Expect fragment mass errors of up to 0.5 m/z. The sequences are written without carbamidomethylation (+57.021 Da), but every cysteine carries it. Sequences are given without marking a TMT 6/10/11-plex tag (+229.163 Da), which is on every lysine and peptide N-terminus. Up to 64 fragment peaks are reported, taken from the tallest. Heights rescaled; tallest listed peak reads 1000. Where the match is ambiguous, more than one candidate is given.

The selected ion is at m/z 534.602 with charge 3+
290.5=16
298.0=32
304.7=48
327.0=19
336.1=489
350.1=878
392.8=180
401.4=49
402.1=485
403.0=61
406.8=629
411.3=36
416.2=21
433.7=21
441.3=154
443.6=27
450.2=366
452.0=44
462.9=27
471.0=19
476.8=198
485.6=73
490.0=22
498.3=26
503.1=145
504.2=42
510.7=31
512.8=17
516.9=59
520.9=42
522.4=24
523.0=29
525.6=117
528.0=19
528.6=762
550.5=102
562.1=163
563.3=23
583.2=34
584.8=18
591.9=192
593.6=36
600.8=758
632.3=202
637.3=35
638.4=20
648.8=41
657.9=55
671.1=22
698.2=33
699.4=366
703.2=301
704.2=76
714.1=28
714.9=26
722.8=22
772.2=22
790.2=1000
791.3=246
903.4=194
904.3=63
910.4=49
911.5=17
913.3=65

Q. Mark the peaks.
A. 790.2 y7, 350.1 b4^2, 528.6 precursor-H2O^3, 600.8 y10^2, 406.8 b5^2, 402.1 b2, 450.2 b6^2, 703.2 y6, 791.3 y7 iso1, 632.3 y5, 476.8 b7-H2O^2, 903.4 y8, 562.1 b3, 441.3 b6-H2O^2, 503.1 y4, 550.5 b8^2, 704.2 y6 iso1, 485.6 b7^2, 904.3 y8 iso1, 403.0 b2 iso1, 657.9 b10^2, 504.2 y4 iso1, 772.2 y7-H2O, 416.2 y3

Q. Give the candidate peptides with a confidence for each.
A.
* GDCHLSAESQLR 0.99

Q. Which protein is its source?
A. Nicotinamide mononucleotide adenylyltransferase (POF1, P25576), residues 175 to 186.

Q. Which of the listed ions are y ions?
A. y3, y4, y5, y6, y7, y8 and y10.

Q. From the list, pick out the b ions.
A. b2, b3, b4, b5, b6, b7, b8 and b10.